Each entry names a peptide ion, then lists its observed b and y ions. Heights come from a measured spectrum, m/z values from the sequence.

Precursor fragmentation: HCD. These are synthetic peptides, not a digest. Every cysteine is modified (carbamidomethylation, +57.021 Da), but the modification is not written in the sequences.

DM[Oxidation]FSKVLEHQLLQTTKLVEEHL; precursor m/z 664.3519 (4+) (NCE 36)
(132.102 100) <y1>; (263.070 51) <b2>; (269.161 44) <y2>; (370.203 3) <y6²⁺>; (398.203 18) <y3>; (410.138 7) <b3>; (434.250 11) <y7²⁺>; (484.774 5) <y8²⁺>;
(486.587 3) <b12³⁺>; (497.170 5) <b4>; (527.246 18) <y4>; (535.298 4) <y9²⁺>; (552.263 17) <b9²⁺>; (563.649 27) <y14³⁺>; (599.327 28) <y10²⁺>; (606.663 5) <y15³⁺>;
(616.292 25) <b10²⁺>; (626.314 36) <y5>; (644.358 24) <y16³⁺>; (655.869 31) <y11²⁺>; (672.834 12) <b11²⁺>; (677.031 5) <b17³⁺>; (677.381 20) <y17³⁺>; (712.411 25) <y12²⁺>;
(720.079 6) <y18³⁺>; (724.333 5) <b6>; (729.376 14) <b12²⁺>; (739.398 36) <y6>; (749.090 19) <y19³⁺>; (776.441 22) <y13²⁺>; (793.406 17) <b13²⁺>; (796.082 9) <b20³⁺>;
(798.113 35) <y20³⁺>; (843.930 6) <b14²⁺>; (844.970 17) <y14²⁺>; (867.493 15) <y7>; (968.541 7) <y8>

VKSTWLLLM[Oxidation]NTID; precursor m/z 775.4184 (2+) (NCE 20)
(228.171 15) <b2>; (247.129 32) <y2>; (315.203 2) <b3>; (348.177 6) <y3>; (416.250 9) <b4>; (462.219 13) <y4>; (601.834 3) <b10²⁺>; (602.330 30) <b5>;
(609.255 42) <y5>; (652.358 100) <b11²⁺>; (708.900 64) <b12²⁺>; (715.414 60) <b6>; (722.339 54) <y6>; (725.884 2) <y12²⁺>; (828.498 76) <b7>; (835.423 32) <y7>;
(941.582 47) <b8>; (948.507 19) <y8>; (1088.617 21) <b9>; (1134.586 10) <y9>; (1202.660 9) <b10>; (1303.708 29) <b11>

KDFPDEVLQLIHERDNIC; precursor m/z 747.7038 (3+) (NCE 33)
(179.048 90) <y1>; (244.129 26) <b2>; (292.133 20) <y2>; (391.198 34) <b3>; (406.175 4) <y3>; (472.206 26) <y7²⁺>; (488.250 3) <b4>; (528.748 6) <y8²⁺>;
(585.290 6) <y9²⁺>; (603.277 9) <b5>; (649.320 4) <y10²⁺>; (677.304 17) <y5>; (705.862 8) <y11²⁺>; (732.320 17) <b6>; (755.396 5) <y12²⁺>; (806.346 32) <y6>;
(819.917 6) <y13²⁺>; (831.388 35) <b7>; (877.431 11) <y14²⁺>; (918.468 6) <b15²⁺>; (925.957 41) <y15²⁺>; (943.405 100) <y7>; (975.489 18) <b16²⁺>; (999.491 18) <y16²⁺>;
(1032.031 5) <b17²⁺>; (1056.489 41) <y8>; (1057.005 9) <y17²⁺>; (1072.531 20) <b9>; (1169.573 31) <y9>; (1185.615 14) <b10>; (1297.632 20) <y10>; (1410.716 17) <y11>

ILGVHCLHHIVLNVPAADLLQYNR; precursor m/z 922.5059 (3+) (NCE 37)
(175.119 8) <y1>; (227.175 14) <b2>; (284.197 18) <b3>; (289.162 3) <y2>; (383.265 2) <b4>; (452.225 5) <y3>; (465.753 2) <b8²⁺>; (534.282 60) <b9²⁺>;
(580.284 8) <y4>; (580.807 4) <y10²⁺>; (590.824 26) <b10²⁺>; (640.358 24) <b11²⁺>; (680.355 9) <b6>; (693.368 10) <y5>; (696.900 7) <b12²⁺>; (753.922 14) <b13²⁺>;
(793.438 10) <y14²⁺>; (793.439 10) <b7>; (803.456 2) <b14²⁺>; (806.452 41) <y6>; (921.479 9) <y7>; (930.498 38) <b8>; (992.516 13) <y8>; (1063.553 13) <y9>;
(1067.557 13) <b9>; (1160.606 100) <y10>; (1180.641 5) <b10>; (1259.674 7) <y11>; (1279.709 2) <b11>; (1373.717 11) <y12>; (1392.793 1) <b12>; (1486.801 7) <y13>;
(1506.836 4) <b13>; (1585.870 6) <y14>; (1605.905 1) <b14>; (1698.954 2) <y15>; (1836.013 1) <y16>

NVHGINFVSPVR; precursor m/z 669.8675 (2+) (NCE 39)
(175.119 49) <y1>; (214.119 13) <b2>; (351.178 11) <b3>; (371.240 11) <y3>; (408.199 12) <b4>; (458.272 14) <y4>; (557.341 12) <y5>; (563.312 12) <y10²⁺>;
(704.409 13) <y6>; (818.452 39) <y7>; (931.536 25) <y8>; (988.557 100) <y9>; (1125.616 19) <y10>

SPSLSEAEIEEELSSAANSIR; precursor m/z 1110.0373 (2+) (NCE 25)
(175.119 23) <y1>; (185.092 5) <b2>; (272.124 10) <b3>; (288.203 7) <y2>; (375.235 12) <y3>; (385.208 25) <b4>; (472.240 8) <b5>; (489.278 29) <y4>;
(560.315 33) <y5>; (601.283 12) <b6>; (631.352 33) <y6>; (672.320 32) <b7>; (718.384 54) <y7>; (801.362 66) <b8>; (805.416 78) <y8>; (914.447 59) <b9>;
(918.500 50) <y9>; (1043.489 30) <b10>; (1047.543 72) <y10>; (1066.521 21) <y20²⁺>; (1172.532 23) <b11>; (1176.585 58) <y11>; (1301.574 28) <b12>; (1305.628 100) <y12>;
(1414.658 39) <b13>; (1418.712 72) <y13>; (1501.690 10) <b14>; (1547.755 47) <y14>; (1618.792 45) <y15>; (1747.834 21) <y16>; (1834.866 26) <y17>; (1844.840 7) <b18>

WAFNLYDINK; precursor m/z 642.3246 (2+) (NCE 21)
(147.113 4) <y1>; (258.124 70) <b2>; (261.156 14) <y2>; (374.240 8) <y3>; (405.192 15) <b3>; (489.267 15) <y4>; (513.766 11) <y8²⁺>; (519.235 6) <b4>;
(632.319 14) <b5>; (652.330 45) <y5>; (765.414 18) <y6>; (795.382 4) <b6>; (879.457 38) <y7>; (910.409 5) <b7>; (1023.493 3) <b8>; (1026.526 100) <y8>;
(1097.563 26) <y9>; (1137.536 2) <b9>

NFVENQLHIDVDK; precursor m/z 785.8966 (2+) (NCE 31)
(147.113 56) <y1>; (262.119 100) <b2>; (361.187 53) <b3>; (476.235 39) <y4>; (490.230 9) <b4>; (541.285 10) <y9²⁺>; (589.319 29) <y5>; (604.273 8) <b5>;
(605.807 12) <y10²⁺>; (655.330 26) <b11²⁺>; (655.341 26) <y11²⁺>; (726.378 50) <y6>; (728.875 10) <y12²⁺>; (732.331 9) <b6>; (839.462 19) <y7>; (845.415 10) <b7>;
(967.521 12) <y8>; (982.474 10) <b8>; (1081.564 40) <y9>; (1095.558 12) <b9>; (1210.585 85) <b10>; (1210.606 85) <y10>; (1309.654 61) <b11>; (1309.675 61) <y11>

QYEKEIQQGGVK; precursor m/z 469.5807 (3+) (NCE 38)
(147.113 94) <y1>; (246.181 24) <y2>; (292.129 2) <b2>; (303.203 28) <y3>; (360.224 100) <y4>; (421.172 2) <b3>; (488.283 43) <y5>; (493.785 8) <y9²⁺>;
(616.341 34) <y6>; (678.309 5) <b5>; (729.425 28) <y7>; (791.393 6) <b6>; (858.468 23) <y8>; (986.563 5) <y9>

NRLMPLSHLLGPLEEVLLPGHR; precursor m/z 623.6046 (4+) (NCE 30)
(175.119 8) <y1>; (233.630 21) <y4²⁺>; (369.199 5) <y3>; (466.252 100) <y4>; (475.255 5) <b8²⁺>; (524.629 4) <b14³⁺>; (525.291 6) <y9²⁺>; (531.797 7) <b9²⁺>;
(567.643 4) <b15³⁺>; (579.336 25) <y5>; (588.340 7) <b10²⁺>; (616.850 15) <b11²⁺>; (692.420 27) <y6>; (721.919 27) <b13²⁺>; (786.440 32) <b14²⁺>; (850.961 77) <b15²⁺>;
(900.495 50) <b16²⁺>; (920.531 7) <y8>; (957.037 15) <b17²⁺>; (1175.672 5) <b10>

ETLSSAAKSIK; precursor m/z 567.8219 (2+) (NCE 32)
(147.113 19) <y1>; (231.098 24) <b2>; (260.197 4) <y2>; (309.203 1) <y6²⁺>; (344.182 3) <b3>; (347.229 16) <y3>; (352.719 7) <y7²⁺>; (396.235 17) <y8²⁺>;
(431.214 2) <b4>; (452.777 22) <y9²⁺>; (475.324 9) <y4>; (503.301 13) <y10²⁺>; (518.246 1) <b5>; (546.361 19) <y5>; (617.398 26) <y6>; (660.320 1) <b7>;
(704.430 51) <y7>; (791.462 100) <y8>; (875.447 4) <b9>; (904.546 41) <y9>; (988.531 2) <b10>; (1005.594 3) <y10>

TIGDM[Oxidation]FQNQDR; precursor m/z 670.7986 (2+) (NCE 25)
(175.119 8) <y1>; (215.139 40) <b2>; (272.160 5) <b3>; (290.146 11) <y2>; (387.187 6) <b4>; (404.191 1) <y6²⁺>; (418.204 9) <y3>; (477.709 9) <y7²⁺>;
(532.247 32) <y4>; (534.223 4) <b5>; (535.222 4) <y8²⁺>; (563.733 42) <y9²⁺>; (620.275 15) <y10²⁺>; (660.306 24) <y5>; (681.291 2) <b6>; (807.374 26) <y6>;
(809.350 3) <b7>; (923.393 1) <b8>; (954.410 12) <y7>; (1051.451 1) <b9>; (1069.437 8) <y8>; (1126.458 100) <y9>; (1166.478 2) <b10>; (1239.542 1) <y10>

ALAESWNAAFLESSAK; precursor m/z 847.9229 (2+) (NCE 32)
(147.113 12) <y1>; (185.128 100) <b2>; (218.150 8) <y2>; (256.166 45) <b3>; (305.182 15) <y3>; (385.208 13) <b4>; (392.214 41) <y4>; (472.240 10) <b5>;
(521.257 35) <y5>; (612.306 4) <y11²⁺>; (634.341 43) <y6>; (658.320 3) <b6>; (772.362 5) <b7>; (781.409 57) <y7>; (843.400 3) <b8>; (852.446 74) <y8>;
(914.437 3) <b9>; (923.483 65) <y9>; (1037.526 81) <y10>; (1223.605 46) <y11>; (1310.638 51) <y12>; (1439.680 22) <y13>; (1510.717 15) <y14>